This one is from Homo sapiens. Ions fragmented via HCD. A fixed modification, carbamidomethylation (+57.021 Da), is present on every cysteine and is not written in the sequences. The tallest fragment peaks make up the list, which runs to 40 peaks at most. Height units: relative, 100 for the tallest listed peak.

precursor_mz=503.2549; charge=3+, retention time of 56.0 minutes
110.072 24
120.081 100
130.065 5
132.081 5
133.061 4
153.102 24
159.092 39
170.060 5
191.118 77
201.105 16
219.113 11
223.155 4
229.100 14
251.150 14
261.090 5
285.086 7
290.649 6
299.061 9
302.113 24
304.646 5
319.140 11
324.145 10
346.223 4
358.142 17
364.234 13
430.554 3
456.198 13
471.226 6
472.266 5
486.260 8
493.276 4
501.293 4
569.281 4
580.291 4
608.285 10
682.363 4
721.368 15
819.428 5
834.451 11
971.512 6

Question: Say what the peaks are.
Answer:
120.081	imm F
191.118	a2
159.092	imm W
110.072	imm H
302.113	y2-NH3
358.142	int. PME
201.105	int. PM-CO
721.368	int. PMELHL
251.150	int. LH
229.100	int. PM
456.198	y3
364.234	int. LHL
219.113	b2
319.140	y2
324.145	int. HW
608.285	int. PMELH
471.226	int. PMEL
819.428	y6
261.090	int. ME
682.363	y5
223.155	int. LH-CO
493.276	int. ELHL
133.061	y1
569.281	y4
501.293	int. HLIH
430.554	y10 3+

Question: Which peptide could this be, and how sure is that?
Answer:
1. AFPMELHLIHWN - confident, 99%